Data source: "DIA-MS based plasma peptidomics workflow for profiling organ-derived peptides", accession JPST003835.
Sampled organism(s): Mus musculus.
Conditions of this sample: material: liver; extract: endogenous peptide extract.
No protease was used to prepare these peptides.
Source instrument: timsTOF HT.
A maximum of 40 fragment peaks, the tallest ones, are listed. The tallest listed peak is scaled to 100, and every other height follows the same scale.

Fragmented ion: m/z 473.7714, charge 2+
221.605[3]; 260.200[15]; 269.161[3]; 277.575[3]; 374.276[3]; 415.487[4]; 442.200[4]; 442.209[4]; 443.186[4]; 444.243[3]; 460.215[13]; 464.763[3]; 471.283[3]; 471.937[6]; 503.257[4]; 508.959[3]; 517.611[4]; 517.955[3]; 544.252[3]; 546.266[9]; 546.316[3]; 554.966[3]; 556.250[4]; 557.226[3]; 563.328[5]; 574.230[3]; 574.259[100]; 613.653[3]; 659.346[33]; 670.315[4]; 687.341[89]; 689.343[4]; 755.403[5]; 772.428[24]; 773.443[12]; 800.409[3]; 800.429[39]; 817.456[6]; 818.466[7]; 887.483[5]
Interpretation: RDTSNLLK
ID confidence: high
Share of listed intensity explained: 77% | Backbone bonds with an ion: 4 of 7 | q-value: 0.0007 | Observed mass: 945.528 Da
Interpreted peaks: 574.259 (b(5)), 687.341 (b(6)), 800.429 (b(7)), 659.346 (a(6)), 772.428 (y(7)-H2O), 260.200 (y(2)), 460.215 (b(4)), 546.266 (a(5)), 670.315 (b(6)-NH3), 443.186 (b(4)-NH3), 556.250 (b(5)-H2O), 442.209 (b(4)-H2O), 557.226 (b(5)-NH3), 221.605 (b(4)-H2O²⁺), 464.763 (p-H2O²⁺)